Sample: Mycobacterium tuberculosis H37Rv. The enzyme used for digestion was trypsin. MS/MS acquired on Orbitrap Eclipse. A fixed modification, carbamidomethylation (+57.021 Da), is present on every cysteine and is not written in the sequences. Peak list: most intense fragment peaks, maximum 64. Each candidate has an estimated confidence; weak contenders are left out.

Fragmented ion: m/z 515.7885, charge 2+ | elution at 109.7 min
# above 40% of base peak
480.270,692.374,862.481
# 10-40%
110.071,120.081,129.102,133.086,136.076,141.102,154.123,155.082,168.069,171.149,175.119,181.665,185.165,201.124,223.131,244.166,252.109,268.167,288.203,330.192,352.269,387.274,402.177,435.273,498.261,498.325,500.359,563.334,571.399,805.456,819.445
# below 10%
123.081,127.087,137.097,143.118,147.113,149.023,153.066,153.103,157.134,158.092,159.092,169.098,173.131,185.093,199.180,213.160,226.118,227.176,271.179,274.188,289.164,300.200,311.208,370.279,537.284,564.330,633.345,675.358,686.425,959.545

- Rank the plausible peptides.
  APGLEQFLR [0.99]

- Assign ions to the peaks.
  y7 = 862.48; y8++ = 480.27; y5 = 692.37; y1 = 175.12; imm(F) = 120.08; y6 = 805.46; y4 = 563.33; int PG = 155.08; a2 = 141.10; int PGL = 268.17; y3 = 435.27; y2 = 288.20; int PG-CO = 127.09; y1-NH3 = 158.09; b2 = 169.10; y5-NH3 = 675.36; b3 = 226.12; y8 = 959.55; y2-NH3 = 271.18

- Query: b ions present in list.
  b2 and b3.